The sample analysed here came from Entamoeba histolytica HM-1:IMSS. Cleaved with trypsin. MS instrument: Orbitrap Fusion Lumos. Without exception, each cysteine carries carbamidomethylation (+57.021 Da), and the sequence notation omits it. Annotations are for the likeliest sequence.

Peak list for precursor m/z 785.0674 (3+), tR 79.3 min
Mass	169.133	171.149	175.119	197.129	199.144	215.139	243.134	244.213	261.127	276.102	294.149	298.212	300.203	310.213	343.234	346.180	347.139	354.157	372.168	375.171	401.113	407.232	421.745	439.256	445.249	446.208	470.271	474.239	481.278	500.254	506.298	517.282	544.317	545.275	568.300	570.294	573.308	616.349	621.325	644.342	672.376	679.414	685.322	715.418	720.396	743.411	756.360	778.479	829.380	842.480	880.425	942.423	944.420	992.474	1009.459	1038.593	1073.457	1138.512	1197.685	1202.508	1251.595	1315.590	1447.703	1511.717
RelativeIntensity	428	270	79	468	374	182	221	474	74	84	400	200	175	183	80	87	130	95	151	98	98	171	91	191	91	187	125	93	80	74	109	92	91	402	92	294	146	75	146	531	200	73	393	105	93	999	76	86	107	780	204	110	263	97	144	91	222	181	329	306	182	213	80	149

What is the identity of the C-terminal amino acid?
Lysine, symbol K.

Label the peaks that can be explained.
b(8)	743.411
b(9)	842.480
VP internal	197.129
VP-CO internal	169.133
y(2)	294.149
y(5)	685.322
b(2)	199.144
y(9)	1202.508
y(4)	570.294
a(2)	171.149
y(7)	944.420
y(8)	1073.457
LE internal	243.134
y(10)	1315.590
y(7)-CH4SO	880.425
b(7)	672.376
b(3)	298.212
PVLE internal	439.256
PVL internal	310.213
y(10)-CH4SO	1251.595
LE-CO internal	215.139
y(9)-CH4SO	1138.512
y(3)	407.232
y(12)	1511.717
y(5)-CH4SO	621.325
y(8)-CH4SO	1009.459
M(ox)GAA internal	347.139
y(4)-CH4SO	506.298
a(8)	715.418
VM(ox)GA internal	375.171
y(6)-CH4SO	720.396
PVLEE internal	568.300
b(11)	1038.593
VVVM(ox) internal	445.249
b(5)	544.317
VVM(ox) internal	346.180
b(9)-CH4SO	778.479
M(ox)GA internal	276.102
y(3)-CH4SO	343.234
y(12)++	756.360
LM(ox) internal	261.127
b(8)-CH4SO	679.414

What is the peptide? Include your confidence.
  VVVVM(ox)GAAVPVLEECVDYLM(ox)K, confident, 99%